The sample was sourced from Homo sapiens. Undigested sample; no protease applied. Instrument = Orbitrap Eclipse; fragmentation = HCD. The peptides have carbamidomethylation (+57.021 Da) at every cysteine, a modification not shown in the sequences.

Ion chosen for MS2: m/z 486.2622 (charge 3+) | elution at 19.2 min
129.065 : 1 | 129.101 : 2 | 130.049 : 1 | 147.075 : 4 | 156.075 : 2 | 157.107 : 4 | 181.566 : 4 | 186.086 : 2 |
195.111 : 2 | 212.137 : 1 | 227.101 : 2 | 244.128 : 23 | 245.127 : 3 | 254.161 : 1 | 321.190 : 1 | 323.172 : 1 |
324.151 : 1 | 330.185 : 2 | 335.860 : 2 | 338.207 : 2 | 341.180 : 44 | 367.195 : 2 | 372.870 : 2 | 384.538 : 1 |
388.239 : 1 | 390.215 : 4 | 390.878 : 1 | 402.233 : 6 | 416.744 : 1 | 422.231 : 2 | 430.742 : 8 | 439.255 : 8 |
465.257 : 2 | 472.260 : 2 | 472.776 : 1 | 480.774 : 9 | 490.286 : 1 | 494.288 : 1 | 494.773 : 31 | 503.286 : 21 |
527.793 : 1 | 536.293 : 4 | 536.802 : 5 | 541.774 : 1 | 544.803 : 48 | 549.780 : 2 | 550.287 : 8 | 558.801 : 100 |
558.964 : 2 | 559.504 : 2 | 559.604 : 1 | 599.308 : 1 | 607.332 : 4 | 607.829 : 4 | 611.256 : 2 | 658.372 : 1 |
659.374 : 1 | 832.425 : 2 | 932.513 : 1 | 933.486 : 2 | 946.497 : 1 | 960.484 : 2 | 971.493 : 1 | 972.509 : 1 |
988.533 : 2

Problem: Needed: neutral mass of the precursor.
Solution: 1455.765 Da; that is (m/z − 1.00728) times 3.

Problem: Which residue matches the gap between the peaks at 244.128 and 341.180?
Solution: The separation is 97.052, consistent with proline (P) at residue mass 97.053.

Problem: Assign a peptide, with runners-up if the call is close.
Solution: RPPRPAQGQQPPQ - 0.99

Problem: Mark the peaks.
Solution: b_10²⁺ (558.801), y_3 (341.180), b_9²⁺ (494.773), y_2 (244.128), b_10-NH3²⁺ (550.287), b_8²⁺ (430.742), b_7²⁺ (402.233), b_11²⁺ M+1 (607.829), b_11²⁺ (607.332), y_1 (147.075), PP internal (195.111), b_8-NH3²⁺ (422.231), y_2-NH3 (227.101), b_6²⁺ (338.207), QG internal (186.086), b_9 (988.533), b_4-NH3 (490.286), y_3-NH3 (324.151), y_1-NH3 (130.049), y_1-H2O (129.065), b_2 (254.161), b_6-NH3 (658.372)